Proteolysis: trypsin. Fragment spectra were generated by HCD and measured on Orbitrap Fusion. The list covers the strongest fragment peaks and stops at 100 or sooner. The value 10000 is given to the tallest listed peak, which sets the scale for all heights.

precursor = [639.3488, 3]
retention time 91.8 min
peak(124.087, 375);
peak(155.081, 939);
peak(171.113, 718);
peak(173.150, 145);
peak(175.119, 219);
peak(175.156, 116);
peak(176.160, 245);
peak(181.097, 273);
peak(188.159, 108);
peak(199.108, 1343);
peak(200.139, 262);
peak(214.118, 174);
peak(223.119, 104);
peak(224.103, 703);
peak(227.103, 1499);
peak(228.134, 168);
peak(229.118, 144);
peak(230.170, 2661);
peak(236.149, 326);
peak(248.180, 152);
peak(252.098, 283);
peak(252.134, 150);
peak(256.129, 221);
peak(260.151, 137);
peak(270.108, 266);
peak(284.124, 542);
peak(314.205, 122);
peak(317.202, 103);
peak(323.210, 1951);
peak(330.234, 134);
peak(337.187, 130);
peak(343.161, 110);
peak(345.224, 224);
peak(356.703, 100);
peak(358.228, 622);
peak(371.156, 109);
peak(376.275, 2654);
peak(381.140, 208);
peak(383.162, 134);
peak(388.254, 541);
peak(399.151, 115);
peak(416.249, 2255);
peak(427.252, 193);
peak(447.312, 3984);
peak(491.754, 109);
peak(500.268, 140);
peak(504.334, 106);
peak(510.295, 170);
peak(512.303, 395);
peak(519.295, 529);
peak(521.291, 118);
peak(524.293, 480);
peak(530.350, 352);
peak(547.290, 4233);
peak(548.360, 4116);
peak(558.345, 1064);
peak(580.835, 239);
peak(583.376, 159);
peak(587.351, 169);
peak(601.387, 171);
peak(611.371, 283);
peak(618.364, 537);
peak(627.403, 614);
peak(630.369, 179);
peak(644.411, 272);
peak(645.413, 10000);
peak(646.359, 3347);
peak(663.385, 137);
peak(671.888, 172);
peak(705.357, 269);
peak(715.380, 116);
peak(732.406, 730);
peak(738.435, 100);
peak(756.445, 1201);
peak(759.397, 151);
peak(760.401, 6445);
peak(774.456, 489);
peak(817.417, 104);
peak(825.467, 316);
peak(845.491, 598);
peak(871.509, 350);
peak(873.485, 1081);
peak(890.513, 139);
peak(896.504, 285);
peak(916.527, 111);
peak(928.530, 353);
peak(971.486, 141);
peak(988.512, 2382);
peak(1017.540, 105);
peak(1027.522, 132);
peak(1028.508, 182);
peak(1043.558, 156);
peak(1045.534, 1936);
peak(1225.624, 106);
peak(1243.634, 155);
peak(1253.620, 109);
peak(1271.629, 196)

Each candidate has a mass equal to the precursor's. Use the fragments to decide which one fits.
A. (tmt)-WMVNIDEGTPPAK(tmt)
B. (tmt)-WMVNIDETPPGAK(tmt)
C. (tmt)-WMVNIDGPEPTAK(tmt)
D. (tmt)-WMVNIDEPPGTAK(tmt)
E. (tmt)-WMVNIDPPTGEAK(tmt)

Choice C ((tmt)-WMVNIDGPEPTAK(tmt)).

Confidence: firm, 99%
Identified fragments:
155.081,int(GP)
171.113,int(PT-CO)
181.097,int(PT-H2O)
199.108,int(PT)
200.139,int(NI-CO)
214.118,int(VN)
227.103,int(PE)
228.134,int(NI)
229.118,int(ID)
230.170,cleaved tag
270.108,int(DGP)
284.124,int(GPE)
314.205,y4-H2O++
323.210,y4++
343.161,int(NID)
376.275,y1
388.254,a1
399.151,int(DGPE)
416.249,b1
427.252,y6-H2O++
447.312,y2
519.295,a2
530.350,y3-H2O
547.290,b2
548.360,y3
618.364,a3
627.403,y4-H2O
645.413,y4
646.359,b3
732.406,a4
756.445,y5-H2O
760.401,b4
774.456,y5
845.491,a5
871.509,y6
873.485,b5
928.530,y7
971.486,b6-NH3
988.512,b6
1017.540,a7
1027.522,b7-H2O
1028.508,b7-NH3
1043.558,y8
1045.534,b7
1243.634,a9
1253.620,b9-H2O
1271.629,b9